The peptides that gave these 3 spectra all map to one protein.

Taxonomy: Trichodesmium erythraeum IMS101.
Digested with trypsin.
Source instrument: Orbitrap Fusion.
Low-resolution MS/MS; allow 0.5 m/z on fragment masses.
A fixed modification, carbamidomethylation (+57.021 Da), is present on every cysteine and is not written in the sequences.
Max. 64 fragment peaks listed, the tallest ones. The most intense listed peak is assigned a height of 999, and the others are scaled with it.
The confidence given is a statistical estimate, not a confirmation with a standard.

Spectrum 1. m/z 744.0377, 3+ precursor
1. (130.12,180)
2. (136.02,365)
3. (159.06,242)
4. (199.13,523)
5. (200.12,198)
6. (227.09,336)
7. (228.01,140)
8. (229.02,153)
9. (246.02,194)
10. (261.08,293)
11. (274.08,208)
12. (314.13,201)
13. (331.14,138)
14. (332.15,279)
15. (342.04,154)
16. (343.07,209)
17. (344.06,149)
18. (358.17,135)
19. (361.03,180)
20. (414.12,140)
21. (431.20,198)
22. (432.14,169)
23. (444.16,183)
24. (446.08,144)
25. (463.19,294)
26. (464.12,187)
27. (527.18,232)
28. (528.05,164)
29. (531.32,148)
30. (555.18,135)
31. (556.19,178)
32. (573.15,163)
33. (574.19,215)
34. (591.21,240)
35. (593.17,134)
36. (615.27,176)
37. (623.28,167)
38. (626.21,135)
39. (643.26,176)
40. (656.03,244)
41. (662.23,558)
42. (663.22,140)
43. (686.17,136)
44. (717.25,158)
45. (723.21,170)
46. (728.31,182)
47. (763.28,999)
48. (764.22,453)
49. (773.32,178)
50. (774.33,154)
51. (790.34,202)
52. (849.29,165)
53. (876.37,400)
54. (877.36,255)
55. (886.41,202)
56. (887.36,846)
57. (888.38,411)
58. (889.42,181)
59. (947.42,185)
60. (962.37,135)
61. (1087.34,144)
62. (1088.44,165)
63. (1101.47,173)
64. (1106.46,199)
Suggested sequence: LISWSFNNYGTAITAQMANK
Confidence: 99%
Marked peaks: 136.02 Y immonium, 159.06 W immonium, 199.13 a2, 227.09 b2, 261.08 y2, 314.13 b3, 332.15 y3, 463.19 y4, 574.19 y5-NH3, 591.21 y5, 662.23 y6, 663.22 y6 13C, 763.28 y7, 764.22 y7 13C, 876.37 y8, 877.36 y8 13C, 947.42 y9, 962.37 b8, 1088.44 y11-NH3

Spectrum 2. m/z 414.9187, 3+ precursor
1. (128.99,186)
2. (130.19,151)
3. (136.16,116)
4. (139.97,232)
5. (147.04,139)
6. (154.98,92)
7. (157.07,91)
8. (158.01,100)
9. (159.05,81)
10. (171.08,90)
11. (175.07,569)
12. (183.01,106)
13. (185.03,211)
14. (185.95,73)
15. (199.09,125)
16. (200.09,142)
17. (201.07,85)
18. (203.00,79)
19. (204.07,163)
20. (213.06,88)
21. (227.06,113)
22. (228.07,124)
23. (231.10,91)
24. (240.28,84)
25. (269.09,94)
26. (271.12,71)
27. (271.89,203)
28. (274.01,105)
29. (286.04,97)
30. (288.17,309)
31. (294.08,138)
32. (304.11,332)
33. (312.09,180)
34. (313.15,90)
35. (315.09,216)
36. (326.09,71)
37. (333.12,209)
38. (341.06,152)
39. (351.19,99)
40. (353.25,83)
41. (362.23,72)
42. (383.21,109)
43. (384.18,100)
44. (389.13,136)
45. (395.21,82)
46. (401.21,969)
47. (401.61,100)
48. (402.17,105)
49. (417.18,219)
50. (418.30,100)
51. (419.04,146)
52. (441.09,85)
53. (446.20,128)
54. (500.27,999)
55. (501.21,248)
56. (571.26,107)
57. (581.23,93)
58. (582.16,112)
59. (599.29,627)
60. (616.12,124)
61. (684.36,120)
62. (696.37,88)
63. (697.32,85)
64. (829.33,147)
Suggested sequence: VKSVEGIELLR
Confidence: 99%
Marked peaks: 157.07 y1-H2O, 158.01 y1-NH3 or b3++, 175.07 y1, 200.09 a2, 228.07 b2, 271.12 y2-NH3, 288.17 y2, 315.09 b3, 351.19 y6++, 383.21 y3-H2O, 401.21 y3, 829.33 y7

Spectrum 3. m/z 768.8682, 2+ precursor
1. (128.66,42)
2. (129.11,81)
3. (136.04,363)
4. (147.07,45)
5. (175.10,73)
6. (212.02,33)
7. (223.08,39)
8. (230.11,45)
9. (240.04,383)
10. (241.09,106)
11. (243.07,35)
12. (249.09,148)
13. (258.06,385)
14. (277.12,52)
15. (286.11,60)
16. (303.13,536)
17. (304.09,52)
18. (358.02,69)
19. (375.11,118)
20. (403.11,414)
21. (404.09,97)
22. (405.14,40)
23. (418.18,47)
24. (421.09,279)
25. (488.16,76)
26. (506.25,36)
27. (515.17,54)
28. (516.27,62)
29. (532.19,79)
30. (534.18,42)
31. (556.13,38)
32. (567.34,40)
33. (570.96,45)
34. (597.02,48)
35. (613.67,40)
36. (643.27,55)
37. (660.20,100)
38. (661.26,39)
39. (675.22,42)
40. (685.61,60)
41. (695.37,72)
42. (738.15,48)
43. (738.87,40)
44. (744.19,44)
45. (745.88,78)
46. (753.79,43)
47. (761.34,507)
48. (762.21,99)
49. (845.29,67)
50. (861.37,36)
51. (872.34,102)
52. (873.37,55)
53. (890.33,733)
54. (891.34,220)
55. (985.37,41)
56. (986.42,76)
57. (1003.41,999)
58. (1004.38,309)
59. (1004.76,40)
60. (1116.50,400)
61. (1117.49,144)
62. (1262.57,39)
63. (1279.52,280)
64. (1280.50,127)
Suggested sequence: EQYIIETQNDQR
Confidence: 99%
Marked peaks: 136.04 Y immonium, 175.10 y1, 230.11 a2, 240.04 b2-H2O, 258.06 b2, 286.11 y2-NH3, 303.13 y2, 403.11 b3-H2O, 418.18 y3, 421.09 b3, 506.25 a4, 515.17 y4-NH3, 516.27 b4-H2O, 532.19 y4, 534.18 b4, 643.27 y5-NH3, 660.20 y5, 661.26 y5 13C, 744.19 y6-NH3, 761.34 y6, 762.21 y6 13C, 872.34 y7-H2O, 890.33 y7, 891.34 y7 13C, 985.37 y8-H2O, 986.42 y8-NH3, 1003.41 y8, 1004.38 y8 13C, 1116.50 y9, 1117.49 y9 13C, 1262.57 y10-NH3, 1279.52 y10, 1280.50 y10 13C

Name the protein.
DNA-directed RNA polymerase subunit beta' (rpoC2, Q110H3).

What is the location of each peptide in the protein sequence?
LISWSFNNYGTAITAQMANK (16-35), EQYIIETQNDQR (602-613), VKSVEGIELLR (824-834).

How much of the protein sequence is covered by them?
3% of the protein: 43 of 1415 residues.